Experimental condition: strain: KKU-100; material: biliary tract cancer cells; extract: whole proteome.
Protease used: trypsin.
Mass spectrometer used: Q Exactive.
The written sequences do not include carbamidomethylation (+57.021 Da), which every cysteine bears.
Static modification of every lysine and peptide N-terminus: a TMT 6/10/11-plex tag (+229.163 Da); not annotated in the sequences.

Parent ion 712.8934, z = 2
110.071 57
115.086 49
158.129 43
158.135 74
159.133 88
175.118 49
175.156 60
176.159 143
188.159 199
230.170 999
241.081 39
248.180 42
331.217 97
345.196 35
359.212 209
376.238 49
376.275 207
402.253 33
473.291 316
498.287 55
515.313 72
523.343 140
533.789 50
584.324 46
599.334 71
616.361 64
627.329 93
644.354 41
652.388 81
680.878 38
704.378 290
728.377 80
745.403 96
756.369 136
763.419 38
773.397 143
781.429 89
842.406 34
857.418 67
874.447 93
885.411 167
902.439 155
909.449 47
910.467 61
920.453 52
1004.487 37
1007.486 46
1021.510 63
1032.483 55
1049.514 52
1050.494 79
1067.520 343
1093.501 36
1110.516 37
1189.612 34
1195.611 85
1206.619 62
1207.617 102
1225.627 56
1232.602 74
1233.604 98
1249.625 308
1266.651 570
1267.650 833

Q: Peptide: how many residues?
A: Peptide length = 7 residues.

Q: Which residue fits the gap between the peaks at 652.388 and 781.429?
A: A residue mass of 129.043, that of glutamate (E), matches the observed gap of 129.041.

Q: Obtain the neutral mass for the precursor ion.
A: The value is 1423.772 Da, the product of (m/z − 1.00728) and 2.

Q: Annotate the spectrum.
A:
| m/z | ion |
|---|---|
| 376.275 | y1 +K |
| 523.343 | y2 +F |
| 652.388 | y3 +E |
| 781.429 | y4 +E |
| 910.467 | y5 +E |
| 533.789 | y6 2+ +R |
| 359.212 | b1 +E |
| 515.313 | b2 +R |
| 644.354 | b3 +E |
| 773.397 | b4 +E |
| 902.439 | b5 +E |
| 1049.514 | b6 +F |
| 763.419 | y4-H2O |
| 498.287 | b2-NH3 |
| 627.329 | b3-NH3 |
| 756.369 | b4-NH3 |
| 885.411 | b5-NH3 |
| 1032.483 | b6-NH3 |
| 331.217 | a1 |
| 616.361 | a3 |
| 745.403 | a4 |
| 874.447 | a5 |
| 1021.510 | a6 |
| 704.378 | prec-NH3 2+ |
| 230.170 | intact tag |

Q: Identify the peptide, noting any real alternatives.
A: EREEEFK [very high, 99%]

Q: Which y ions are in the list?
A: y1, y2, y3, y4, y5 and y6.

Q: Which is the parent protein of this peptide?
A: Bcl-2-associated transcription factor 1 (BCLAF1, Q9NYF8), residues 772 to 778.

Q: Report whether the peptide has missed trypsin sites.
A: The count is 1, after R2.